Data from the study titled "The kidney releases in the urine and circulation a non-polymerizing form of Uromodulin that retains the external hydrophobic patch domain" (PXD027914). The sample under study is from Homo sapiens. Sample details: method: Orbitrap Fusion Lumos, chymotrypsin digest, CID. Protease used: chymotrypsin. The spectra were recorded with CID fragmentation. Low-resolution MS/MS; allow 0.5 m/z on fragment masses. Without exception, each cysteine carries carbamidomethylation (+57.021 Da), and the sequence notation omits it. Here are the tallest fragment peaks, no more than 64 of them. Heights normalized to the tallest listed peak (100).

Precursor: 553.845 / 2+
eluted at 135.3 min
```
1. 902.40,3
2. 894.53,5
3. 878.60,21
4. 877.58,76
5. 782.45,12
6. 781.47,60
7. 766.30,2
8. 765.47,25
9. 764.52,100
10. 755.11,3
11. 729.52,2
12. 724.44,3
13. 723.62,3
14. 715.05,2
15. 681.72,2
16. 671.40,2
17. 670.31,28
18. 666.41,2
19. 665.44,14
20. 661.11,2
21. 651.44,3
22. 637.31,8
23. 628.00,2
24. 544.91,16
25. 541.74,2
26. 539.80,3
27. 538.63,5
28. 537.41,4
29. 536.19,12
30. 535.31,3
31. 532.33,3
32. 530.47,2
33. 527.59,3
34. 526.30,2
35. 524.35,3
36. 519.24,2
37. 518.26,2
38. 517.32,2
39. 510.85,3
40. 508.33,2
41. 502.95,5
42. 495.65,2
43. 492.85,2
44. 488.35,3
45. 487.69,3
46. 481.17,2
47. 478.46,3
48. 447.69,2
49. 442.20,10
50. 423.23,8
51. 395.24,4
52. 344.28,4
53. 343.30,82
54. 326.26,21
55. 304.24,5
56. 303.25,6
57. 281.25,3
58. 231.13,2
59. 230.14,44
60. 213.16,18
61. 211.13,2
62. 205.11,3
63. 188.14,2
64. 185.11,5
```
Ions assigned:
y2+: 230.14
y3+: 343.30
y4+: 442.20
y7+: 781.47
y8+: 894.53
b2+: 213.16
b3+: 326.26
b4+: 423.23
b6+: 665.44
b7+: 764.52
b8+: 877.58
a2+: 185.11
a4+: 395.24
a5+: 524.35
precursor-H2O++: 544.91
b7+ isotope: 765.47
y7+ isotope: 782.45
b8+ isotope: 878.60
Suggested sequence: VIIPELVLPN
How sure: confident, 99%
Modifications: none; Formula: C53H91N11O14; Calculated monoisotopic mass: 1105.6747 Da; Matched intensity: 76%; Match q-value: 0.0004; Protein match: Cadherin-related family member 2 (CDHR2, Q9BYE9); Residues: 936-945; Species: Homo sapiens; Measured neutral mass: 1105.675 Da; Termini: one end was not made by the enzyme; Order taken from the database: V1-I2, E5-L6, P9-N10